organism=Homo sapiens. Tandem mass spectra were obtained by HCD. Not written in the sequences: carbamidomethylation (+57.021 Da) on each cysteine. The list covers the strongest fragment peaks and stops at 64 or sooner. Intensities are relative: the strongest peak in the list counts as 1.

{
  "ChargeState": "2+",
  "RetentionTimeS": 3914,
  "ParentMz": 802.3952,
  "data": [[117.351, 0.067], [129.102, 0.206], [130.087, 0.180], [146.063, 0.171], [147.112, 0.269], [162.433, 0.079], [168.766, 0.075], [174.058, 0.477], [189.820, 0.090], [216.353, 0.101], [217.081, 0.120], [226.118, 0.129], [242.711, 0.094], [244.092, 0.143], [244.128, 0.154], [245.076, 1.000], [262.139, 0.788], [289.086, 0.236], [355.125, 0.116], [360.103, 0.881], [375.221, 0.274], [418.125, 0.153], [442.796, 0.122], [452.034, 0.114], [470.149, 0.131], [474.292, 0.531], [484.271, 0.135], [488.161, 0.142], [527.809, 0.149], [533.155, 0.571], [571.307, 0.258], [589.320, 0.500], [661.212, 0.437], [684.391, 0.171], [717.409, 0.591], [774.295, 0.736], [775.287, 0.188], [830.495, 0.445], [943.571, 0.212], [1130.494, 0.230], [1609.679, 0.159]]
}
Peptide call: [+42.0106]-MDEDQLIKDVLDK
Estimated confidence: confident
Alternatives: -
PTMs: acetylation on the N-terminus; Precursor error: -3.3 ppm; Share of listed intensity explained: 85%; Bond coverage: 12 of 12; Protein: Intraflagellar transport-associated protein (IFTAP, Q86VG3); Species: Homo sapiens
Annotation: int DE (245.076), int DED (360.103), y2+ (262.139), b6+ (774.295), y6+ (717.409), b4+ (533.155), y4+ (474.292), y5+ (589.320), b1+ (174.058), y7+ (830.495), b5+ (661.212), y3+ (375.221), y1+ (147.112), y5-H2O+ (571.307), b2+ (289.086), b9+ (1130.494), y8+ (943.571), y1-H2O+ (129.102), y1-NH3+ (130.087), a1+ (146.063), y2-H2O+ (244.128), b3+ (418.125), y9-NH3++ (527.809), int DQ (244.092), int DEDQ (488.161), int DE-CO (217.081)